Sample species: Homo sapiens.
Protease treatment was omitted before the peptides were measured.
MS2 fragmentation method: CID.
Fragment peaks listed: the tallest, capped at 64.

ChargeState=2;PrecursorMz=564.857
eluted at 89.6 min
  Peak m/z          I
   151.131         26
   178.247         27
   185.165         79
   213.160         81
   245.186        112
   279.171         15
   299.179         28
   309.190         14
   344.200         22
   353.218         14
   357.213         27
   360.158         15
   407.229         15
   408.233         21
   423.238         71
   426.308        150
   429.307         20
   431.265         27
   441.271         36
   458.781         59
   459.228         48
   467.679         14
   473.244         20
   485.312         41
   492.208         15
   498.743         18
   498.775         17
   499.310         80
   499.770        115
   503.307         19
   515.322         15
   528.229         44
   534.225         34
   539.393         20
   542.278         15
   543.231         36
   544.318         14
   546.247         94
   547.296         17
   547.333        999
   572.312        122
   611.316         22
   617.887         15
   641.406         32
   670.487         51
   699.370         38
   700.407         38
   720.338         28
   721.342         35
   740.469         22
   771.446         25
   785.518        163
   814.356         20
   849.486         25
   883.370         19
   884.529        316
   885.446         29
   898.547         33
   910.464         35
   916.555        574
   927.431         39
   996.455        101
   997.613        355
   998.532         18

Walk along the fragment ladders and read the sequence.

Precursor m/z 564.857 at 2+ works out to 1127.699 Da neutral mass.

y series, read from the C-terminus, starting from water plus a proton (19.018):
y2 245.186: +226.168 = a mass that would fit L/I + L/I
y4 429.307: +184.121 = a gap that could be A + L/I
y6 670.487: +241.180 = a gap that could be K + L/I
y7 785.518: +115.031 = D
y8 916.555: +131.037 = M
The gap from the last y ion to the whole peptide (MH+) is 212.15, which corresponds to a gap that could be L/I + V

Reading from the N-terminal end, the b series starts at a proton (1.007):
b2 213.160: +212.153 = a gap that could be L/I + V
b3 344.200: +131.040 = M
b4 459.228: +115.028 = D
b5 572.312: +113.084 = L/I
b6 700.407: +128.095 = K
b7 771.446: +71.039 = A
b8 884.529: +113.083 = L/I
b9 997.613: +113.084 = L/I
Gap from the last b ion to MH+ - H2O: 113.08 = L/I

These singly charged ions give only part of the sequence: {212.153}MDLKALLL. Any L could be I.

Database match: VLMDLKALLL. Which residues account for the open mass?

VL weighs 212.152, for the gap of 212.153.
Calculated mass 1127.699 Da; observed 1127.699 Da.

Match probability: 99%
Matched peaks: 916.555 (y8); 997.613 (b9); 884.529 (b8); 785.518 (y7); 426.308 (int LKAL); 572.312 (b5); 245.186 (y2); 213.160 (b2); 499.310 (b9 2+); 185.165 (a2); 458.781 (y8 2+); 670.487 (y6); 459.228 (b4); 700.407 (b6); 898.547 (y8-H2O); 357.213 (int DLK); 771.446 (b7); 344.200 (b3); 429.307 (y4); 473.244 (int LMDL); 360.158 (int LMD); 515.322 (y9 2+); 544.318 (a5)
Likely interfering peptide: TLINEQWLL (2+), giving 431.265 (y3); 699.370 (b6); 885.446 (b7); 998.532 (b8)